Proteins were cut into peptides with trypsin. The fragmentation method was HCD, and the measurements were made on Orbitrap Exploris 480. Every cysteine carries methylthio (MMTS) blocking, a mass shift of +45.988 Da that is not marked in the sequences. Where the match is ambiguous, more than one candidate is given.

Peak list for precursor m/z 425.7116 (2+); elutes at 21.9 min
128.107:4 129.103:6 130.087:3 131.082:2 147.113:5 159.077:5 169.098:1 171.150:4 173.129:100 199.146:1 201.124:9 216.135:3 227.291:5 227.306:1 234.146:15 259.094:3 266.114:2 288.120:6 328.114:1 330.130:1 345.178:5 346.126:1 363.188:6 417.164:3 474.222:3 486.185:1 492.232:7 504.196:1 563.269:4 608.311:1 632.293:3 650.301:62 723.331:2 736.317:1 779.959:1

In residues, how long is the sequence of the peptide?
It has 8 residues.

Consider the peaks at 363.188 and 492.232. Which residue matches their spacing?
Delta = 129.044; match: glutamate (E) (residue mass 129.043).

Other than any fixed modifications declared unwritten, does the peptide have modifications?
None to report.

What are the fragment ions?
{"147.113": "y1 +K", "234.146": "y2 +S", "363.188": "y3 +E", "492.232": "y4 +E", "563.269": "y5 +A", "650.301": "y6 +S", "201.124": "b2 +SI", "129.103": "y1-H2O", "130.087": "y1-NH3", "216.135": "y2-H2O", "345.178": "y3-H2O", "474.222": "y4-H2O", "632.293": "y6-H2O", "173.129": "a2", "131.082": "int(SA-CO)", "159.077": "int(SA)", "259.094": "int(EE)", "288.120": "int(SAE)", "328.114": "int(EES-H2O)", "330.130": "int(AEE)", "346.126": "int(EES)", "417.164": "int(SAEE)"}

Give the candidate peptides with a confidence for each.
SISAEESK
Estimated probability: 0.99